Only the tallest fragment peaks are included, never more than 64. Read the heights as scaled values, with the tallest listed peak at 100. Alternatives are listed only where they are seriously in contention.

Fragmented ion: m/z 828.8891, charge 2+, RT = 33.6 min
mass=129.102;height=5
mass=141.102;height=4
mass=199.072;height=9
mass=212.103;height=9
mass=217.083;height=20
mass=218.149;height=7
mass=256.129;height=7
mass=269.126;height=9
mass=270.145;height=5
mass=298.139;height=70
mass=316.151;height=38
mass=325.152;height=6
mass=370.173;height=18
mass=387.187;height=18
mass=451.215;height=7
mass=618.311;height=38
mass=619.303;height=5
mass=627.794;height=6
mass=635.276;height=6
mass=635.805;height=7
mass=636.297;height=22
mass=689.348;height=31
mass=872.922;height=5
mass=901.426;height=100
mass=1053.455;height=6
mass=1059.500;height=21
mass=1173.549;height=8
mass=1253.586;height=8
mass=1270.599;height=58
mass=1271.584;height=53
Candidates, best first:
  DTVAPNGTPDAPTSDAK, probability 99%
Modified residues: none
Elemental formula: C68H109N19O29
Monoisotopic mass: 1655.7639 Da
Error: -0.1 ppm
Share of listed intensity explained: 81%
Bond coverage: 9 of 16
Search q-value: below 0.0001
Organism: Solanum lycopersicum
Precursor neutral mass: 1655.764 Da
Residues whose order the peaks leave open: D1-T2, G7-T8, P9-D10, P12-D15, A16-K17
Annotated peaks:
129.102 y1-18
199.072 b2-18
212.103 int(PN)
217.083 b2
218.149 y2
256.129 int(GTP)
269.126 int(PNG)
270.145 int(APT)
298.139 b3-18
316.151 b3
370.173 int(PNGT)
387.187 b4
451.215 y9^2
618.311 y6
635.805 y13^2
689.348 y7
901.426 y9
1059.500 y11
1173.549 y12
1253.586 y13-17
1270.599 y13

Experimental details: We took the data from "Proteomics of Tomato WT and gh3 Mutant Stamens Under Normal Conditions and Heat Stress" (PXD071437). Sample origin: Solanum lycopersicum. Proteins were proteolysed with trypsin. The experiment used Q Exactive as its mass spectrometer.